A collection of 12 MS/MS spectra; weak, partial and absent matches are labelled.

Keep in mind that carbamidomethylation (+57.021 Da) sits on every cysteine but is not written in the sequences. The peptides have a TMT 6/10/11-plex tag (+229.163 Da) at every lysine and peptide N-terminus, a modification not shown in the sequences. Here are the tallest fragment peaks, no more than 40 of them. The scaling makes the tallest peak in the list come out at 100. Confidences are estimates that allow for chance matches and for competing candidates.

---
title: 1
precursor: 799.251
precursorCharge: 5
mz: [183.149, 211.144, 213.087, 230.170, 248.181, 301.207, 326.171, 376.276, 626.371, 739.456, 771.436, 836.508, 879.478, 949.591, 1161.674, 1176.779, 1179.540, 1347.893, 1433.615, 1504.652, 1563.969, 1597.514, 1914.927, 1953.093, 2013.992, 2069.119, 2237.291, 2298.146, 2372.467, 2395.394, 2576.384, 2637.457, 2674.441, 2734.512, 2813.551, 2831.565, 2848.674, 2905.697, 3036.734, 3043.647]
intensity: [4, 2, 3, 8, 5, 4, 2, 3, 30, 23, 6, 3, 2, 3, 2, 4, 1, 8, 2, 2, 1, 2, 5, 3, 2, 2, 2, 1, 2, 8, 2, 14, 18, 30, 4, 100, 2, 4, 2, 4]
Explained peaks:
376.276  y1
1347.893  y5
1563.969  y7
1953.093  y10
2637.457  y14
2734.512  y15
2831.565  y16
3043.647  y18
301.207  b1
626.371  b4
739.456  b5
836.508  b6
949.591  b7
1161.674  b9
2813.551  y16-H2O
183.149  internal PL-CO
211.144  internal PL
213.087  internal PD
326.171  internal PLD
879.478  internal PPPKDD
230.170  cleaved tag
Peptide: APLDIPIPDPPPKDDEMETDKQEKK
Conf.: almost certain
Protein: Proteasome activator complex subunit 2 (PSME2, Q9UL46)
Observed mass: 3991.219 Da
Order taken from the database: P2-D4, P8-D9, P12-D15, E16-E18, T19-D20, K21-K24

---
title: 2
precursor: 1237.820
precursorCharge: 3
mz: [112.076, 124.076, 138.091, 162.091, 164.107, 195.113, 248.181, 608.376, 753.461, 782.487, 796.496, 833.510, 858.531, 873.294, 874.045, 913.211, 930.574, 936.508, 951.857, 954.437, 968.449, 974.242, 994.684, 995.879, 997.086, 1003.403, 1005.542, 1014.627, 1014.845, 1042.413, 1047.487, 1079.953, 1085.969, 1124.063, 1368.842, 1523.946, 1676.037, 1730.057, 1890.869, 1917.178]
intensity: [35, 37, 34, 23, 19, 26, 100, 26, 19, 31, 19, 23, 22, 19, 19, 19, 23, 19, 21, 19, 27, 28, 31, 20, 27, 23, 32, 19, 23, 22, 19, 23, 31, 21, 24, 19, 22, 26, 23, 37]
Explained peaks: no assignments
Peptide: unassigned
Observed mass: 3710.438 Da

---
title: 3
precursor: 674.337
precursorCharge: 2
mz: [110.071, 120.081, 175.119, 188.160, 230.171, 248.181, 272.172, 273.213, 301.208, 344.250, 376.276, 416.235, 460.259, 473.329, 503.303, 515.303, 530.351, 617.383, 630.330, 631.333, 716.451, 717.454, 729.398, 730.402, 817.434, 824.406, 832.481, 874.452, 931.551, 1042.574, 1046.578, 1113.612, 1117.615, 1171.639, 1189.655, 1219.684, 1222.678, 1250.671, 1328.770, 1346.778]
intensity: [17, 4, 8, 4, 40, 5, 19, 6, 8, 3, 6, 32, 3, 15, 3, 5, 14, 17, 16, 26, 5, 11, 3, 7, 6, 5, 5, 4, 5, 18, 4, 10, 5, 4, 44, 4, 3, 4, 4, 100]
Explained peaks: no assignments
Peptide: unknown
Observed mass: 1346.659 Da

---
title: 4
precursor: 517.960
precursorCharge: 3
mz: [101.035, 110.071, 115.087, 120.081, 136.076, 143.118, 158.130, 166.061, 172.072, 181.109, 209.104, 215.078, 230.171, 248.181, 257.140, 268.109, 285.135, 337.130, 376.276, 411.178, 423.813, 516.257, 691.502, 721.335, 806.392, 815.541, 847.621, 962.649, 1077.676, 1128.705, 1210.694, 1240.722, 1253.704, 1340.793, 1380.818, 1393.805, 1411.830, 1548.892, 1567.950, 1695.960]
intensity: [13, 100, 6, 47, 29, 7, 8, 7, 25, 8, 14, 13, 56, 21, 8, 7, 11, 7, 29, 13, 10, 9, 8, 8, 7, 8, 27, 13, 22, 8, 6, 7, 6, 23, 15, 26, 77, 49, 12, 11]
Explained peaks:
376.276  y1
230.171  cleaved tag
Peptide: MTMNVLEAGK
Conf.: less likely
Observed mass: 1550.858 Da

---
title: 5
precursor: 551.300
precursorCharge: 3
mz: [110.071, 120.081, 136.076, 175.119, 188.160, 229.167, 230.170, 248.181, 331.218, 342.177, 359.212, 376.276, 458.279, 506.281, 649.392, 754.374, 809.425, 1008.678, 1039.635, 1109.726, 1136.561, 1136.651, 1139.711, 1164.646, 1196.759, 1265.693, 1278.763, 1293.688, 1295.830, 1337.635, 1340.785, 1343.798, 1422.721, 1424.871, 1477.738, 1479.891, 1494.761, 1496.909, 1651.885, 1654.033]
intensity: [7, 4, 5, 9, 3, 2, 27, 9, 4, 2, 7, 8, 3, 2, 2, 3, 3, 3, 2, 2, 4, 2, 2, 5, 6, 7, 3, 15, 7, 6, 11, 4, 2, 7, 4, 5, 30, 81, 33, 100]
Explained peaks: no assignments
Peptide: unknown
Observed mass: 1650.878 Da

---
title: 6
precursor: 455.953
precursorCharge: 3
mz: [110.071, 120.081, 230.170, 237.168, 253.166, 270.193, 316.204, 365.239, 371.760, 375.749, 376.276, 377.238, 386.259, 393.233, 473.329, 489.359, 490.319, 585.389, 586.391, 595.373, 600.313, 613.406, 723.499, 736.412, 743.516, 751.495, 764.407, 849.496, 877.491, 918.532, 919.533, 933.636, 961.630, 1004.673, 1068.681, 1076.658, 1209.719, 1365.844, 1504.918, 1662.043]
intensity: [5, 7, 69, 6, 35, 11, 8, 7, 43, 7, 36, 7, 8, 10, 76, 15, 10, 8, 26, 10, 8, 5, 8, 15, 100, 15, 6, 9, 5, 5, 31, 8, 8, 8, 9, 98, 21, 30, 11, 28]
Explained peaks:
376.276  y1
489.359  y2
764.407  b4
877.491  b5
600.313  b3-NH3
736.412  a4
849.496  a5
1365.844  precursor
120.081  imm(F)
230.170  cleaved tag
Peptide: RACFILK
Conf.: more likely than not
Observed mass: 1364.837 Da

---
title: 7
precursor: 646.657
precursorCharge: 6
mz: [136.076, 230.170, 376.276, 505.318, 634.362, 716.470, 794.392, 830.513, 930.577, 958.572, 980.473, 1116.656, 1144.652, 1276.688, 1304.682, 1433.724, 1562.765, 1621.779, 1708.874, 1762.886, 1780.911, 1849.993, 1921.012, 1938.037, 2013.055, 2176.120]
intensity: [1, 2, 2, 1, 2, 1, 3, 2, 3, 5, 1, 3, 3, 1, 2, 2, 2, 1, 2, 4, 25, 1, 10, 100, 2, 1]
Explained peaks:
1849.993  b11
2013.055  b12
2176.120  b13
1762.886  b26-H2O++
136.076  imm(Y)
230.170  cleaved tag
Peptide: RRPHKEEEEEAYYPPAPPPYSETDSQASR
Conf.: about even
Observed mass: 3873.898 Da

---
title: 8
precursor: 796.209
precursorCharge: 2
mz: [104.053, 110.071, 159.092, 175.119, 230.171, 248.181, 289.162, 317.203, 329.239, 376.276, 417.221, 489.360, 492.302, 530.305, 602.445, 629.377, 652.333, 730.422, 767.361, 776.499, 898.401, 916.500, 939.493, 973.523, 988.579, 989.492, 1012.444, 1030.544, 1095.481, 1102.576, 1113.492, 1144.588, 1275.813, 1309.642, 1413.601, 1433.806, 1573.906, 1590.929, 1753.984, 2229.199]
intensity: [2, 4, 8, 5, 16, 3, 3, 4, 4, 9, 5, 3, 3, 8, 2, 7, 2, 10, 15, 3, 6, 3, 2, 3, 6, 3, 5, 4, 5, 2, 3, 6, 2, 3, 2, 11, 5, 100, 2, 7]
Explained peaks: no assignments
Peptide: not identified
Observed mass: 1590.403 Da

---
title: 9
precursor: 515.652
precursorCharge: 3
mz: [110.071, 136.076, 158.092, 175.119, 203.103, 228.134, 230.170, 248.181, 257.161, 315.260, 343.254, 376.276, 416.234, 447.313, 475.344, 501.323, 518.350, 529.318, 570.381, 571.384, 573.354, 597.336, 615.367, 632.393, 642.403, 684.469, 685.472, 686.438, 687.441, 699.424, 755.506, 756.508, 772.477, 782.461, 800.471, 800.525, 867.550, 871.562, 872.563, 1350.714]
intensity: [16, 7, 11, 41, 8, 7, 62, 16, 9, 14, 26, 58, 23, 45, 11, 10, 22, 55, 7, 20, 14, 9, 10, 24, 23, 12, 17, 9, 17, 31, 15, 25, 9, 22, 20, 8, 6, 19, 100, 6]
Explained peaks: no assignments
Peptide: not identified
Observed mass: 1543.934 Da

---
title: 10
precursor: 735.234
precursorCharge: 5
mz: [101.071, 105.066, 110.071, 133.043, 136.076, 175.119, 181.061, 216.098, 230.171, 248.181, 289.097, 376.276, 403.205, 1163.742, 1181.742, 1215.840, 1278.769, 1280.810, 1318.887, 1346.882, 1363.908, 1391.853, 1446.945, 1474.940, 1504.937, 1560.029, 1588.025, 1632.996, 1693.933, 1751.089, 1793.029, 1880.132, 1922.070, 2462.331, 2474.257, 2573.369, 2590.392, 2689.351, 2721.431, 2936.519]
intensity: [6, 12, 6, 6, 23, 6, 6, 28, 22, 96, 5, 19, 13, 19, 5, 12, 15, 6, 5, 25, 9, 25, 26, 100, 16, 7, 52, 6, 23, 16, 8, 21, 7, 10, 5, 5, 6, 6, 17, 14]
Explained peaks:
376.276  y1
1163.742  y6
1278.769  y7
1391.853  y8
1504.937  y9
1632.996  y10
1793.029  y11
1922.070  y12
1215.840  b5
1346.882  b6
1474.940  b7
1588.025  b8
1751.089  b9
1880.132  b10
1318.887  a6
1446.945  a7
1560.029  a8
289.097  internal CQ
101.071  imm(Q)
133.043  imm(C(cam))
136.076  imm(Y)
230.171  cleaved tag
Peptide: KKVTAMQLYECQLIDKTTLDK
Conf.: almost certain
Protein: Desmoplakin (DSP, P15924)
Observed mass: 3671.134 Da
Order taken from the database: K1-A5, K16-D20

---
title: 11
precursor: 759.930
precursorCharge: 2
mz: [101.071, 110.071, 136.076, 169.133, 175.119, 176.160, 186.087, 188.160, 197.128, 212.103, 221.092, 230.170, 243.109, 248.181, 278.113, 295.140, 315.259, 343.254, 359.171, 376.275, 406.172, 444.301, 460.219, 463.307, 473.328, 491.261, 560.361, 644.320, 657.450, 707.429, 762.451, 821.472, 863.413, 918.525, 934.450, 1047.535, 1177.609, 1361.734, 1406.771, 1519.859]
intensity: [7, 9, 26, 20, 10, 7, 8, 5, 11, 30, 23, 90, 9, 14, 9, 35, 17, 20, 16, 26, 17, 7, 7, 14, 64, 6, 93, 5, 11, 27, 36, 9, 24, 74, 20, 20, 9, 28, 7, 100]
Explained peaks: no assignments
Peptide: none found
Observed mass: 1517.845 Da

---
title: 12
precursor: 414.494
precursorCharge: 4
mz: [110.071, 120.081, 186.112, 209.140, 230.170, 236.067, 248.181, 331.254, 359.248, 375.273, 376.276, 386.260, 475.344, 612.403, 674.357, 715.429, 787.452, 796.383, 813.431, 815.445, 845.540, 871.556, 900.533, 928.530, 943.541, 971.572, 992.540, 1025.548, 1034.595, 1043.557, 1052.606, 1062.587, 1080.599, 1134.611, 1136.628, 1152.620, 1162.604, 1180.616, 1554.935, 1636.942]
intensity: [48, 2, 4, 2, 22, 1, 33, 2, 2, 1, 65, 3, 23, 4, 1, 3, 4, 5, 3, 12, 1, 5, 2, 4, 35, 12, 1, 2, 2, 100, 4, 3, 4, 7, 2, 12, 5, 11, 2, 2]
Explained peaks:
376.276  y1
475.344  y2
612.403  y3
1043.557  b7
1180.616  b8
359.248  y1-NH3
1025.548  b7-H2O
1162.604  b8-H2O
1152.620  a8
110.071  imm(H)
230.170  cleaved tag
Peptide: NETDLQLHVK
Conf.: about even
Observed mass: 1653.947 Da

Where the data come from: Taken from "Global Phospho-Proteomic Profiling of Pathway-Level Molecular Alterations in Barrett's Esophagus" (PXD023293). In terms of species, the sample is from Homo sapiens. Digestion protease: trypsin. Data acquired on Q Exactive HF-X. Note that fragments of known charge are reported as if singly charged.